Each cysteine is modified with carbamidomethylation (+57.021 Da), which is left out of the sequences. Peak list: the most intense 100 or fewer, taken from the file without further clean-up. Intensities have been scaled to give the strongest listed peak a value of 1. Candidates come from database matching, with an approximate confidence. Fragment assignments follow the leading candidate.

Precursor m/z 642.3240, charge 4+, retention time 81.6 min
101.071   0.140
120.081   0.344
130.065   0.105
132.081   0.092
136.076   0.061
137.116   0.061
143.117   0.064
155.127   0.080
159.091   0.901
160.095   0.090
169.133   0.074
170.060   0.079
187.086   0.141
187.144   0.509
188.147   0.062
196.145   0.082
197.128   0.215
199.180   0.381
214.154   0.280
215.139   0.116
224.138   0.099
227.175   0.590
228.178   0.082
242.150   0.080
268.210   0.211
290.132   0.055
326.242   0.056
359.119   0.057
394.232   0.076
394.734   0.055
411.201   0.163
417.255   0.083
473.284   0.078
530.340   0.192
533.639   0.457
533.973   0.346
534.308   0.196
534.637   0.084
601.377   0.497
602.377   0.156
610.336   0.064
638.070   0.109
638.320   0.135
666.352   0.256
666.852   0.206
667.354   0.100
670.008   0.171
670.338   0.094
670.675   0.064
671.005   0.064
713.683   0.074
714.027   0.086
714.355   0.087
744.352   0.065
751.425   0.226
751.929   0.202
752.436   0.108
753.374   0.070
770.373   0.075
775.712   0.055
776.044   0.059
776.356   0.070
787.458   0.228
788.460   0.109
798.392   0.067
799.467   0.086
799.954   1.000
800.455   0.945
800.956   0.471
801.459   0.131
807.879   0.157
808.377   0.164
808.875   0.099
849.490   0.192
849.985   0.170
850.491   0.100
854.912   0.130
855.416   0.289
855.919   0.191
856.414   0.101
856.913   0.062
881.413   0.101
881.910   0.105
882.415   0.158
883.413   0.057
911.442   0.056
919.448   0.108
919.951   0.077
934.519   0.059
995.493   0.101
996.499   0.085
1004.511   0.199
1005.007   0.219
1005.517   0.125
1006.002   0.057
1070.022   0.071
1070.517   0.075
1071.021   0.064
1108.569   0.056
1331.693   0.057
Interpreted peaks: 417.255 (y3 +NRK) | 530.340 (y4 +I) | 601.377 (y5 +A) | 787.458 (y6 +W) | 394.232 (y6²⁺) | 934.519 (y7 +F) | 798.392 (y12²⁺) | 855.416 (y13²⁺ +N) | 919.448 (y14²⁺ +Q) | 1004.511 (y16²⁺ +GL) | 670.008 (y16³⁺) | 1070.022 (y17²⁺ +M) | 713.683 (y17³⁺) | 775.712 (y18³⁺ +W) | 242.150 (b2 +QL) | 995.493 (y16-H2O²⁺) | 224.138 (b2-H2O) | 411.201 (b3-NH3) | 744.352 (b12-NH3²⁺) | 807.879 (b13-H2O²⁺) | 881.413 (b14-H2O²⁺) | 101.071 (a1) | 214.154 (a2) | 638.070 (precursor-NH3⁴⁺) | 120.081 (imm. F) | 159.091 (imm. W) | 160.095 (imm. W+i) | 394.734 (y6²⁺+i) | 602.377 (y5+i) | 638.320 (precursor-NH3⁴⁺+i) | 670.338 (y16³⁺+i) | 670.675 (y16³⁺+2i) | 671.005 (y16³⁺+3i) | 776.044 (y18³⁺+i) | 788.460 (y6+i) | 808.377 (b13-H2O²⁺+i) | 808.875 (b13-H2O²⁺+2i) | 855.919 (y13²⁺+i) | 856.414 (y13²⁺+2i) | 856.913 (y13²⁺+3i) | 881.910 (b14-H2O²⁺+i) | 882.415 (b14-H2O²⁺+2i) | 919.951 (y14²⁺+i) | 1005.007 (y16²⁺+i) | 1005.517 (y16²⁺+2i) | 1070.517 (y17²⁺+i) | 1071.021 (y17²⁺+2i)
Likeliest peptide: QLWMGLQNDRFDQFWAINRK, probability 99%
Monoisotopic mass: 2565.2699 Da
Explained intensity: 42%
Protein's organism: Homo sapiens
Neutral mass: 2565.267 Da

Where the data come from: Sample species: Homo sapiens. Experimental condition: extract: whole proteome; method: triplex SILAC (light/medium/heavy), basic reversed-phase fractionation, Q Exactive; silac mix: light lenalidomide 1 uM, medium lenalidomide 10 uM, heavy DMSO; fraction: 08. Proteolysis: trypsin. Tandem mass spectra were obtained by HCD.